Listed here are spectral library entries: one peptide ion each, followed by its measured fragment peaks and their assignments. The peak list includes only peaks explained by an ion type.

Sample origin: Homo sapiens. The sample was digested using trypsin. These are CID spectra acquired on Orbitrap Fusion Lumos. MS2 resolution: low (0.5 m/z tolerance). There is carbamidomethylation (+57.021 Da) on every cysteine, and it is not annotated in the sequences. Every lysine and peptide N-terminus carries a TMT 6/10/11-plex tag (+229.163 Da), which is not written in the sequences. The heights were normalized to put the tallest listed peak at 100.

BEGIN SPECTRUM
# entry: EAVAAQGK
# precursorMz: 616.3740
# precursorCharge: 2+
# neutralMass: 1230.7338
m/z  I  Ion
703.52  100  y5+
607.38  90  prec-H2O++
529.27  71  b3+
600.45  50  b4+
873.57  49  y7+
632.45  43  y4+
561.37  40  y3+
430.26  40  b2+
802.48  38  y6+
671.41  36  b5+
359.18  34  b1+
433.29  32  y2+
799.47  30  b6+
376.32  21  y1+
402.24  18  a2+
501.47  14  a3+
331.16  9  a1+
771.49  7  a6+
377.31  6  y1+ M+1
704.47  6  y5+ M+1
874.43  6  y7+ M+1
530.30  5  b3+ M+1
431.17  5  b2+ M+1
END SPECTRUM
Chance of being right: 0.99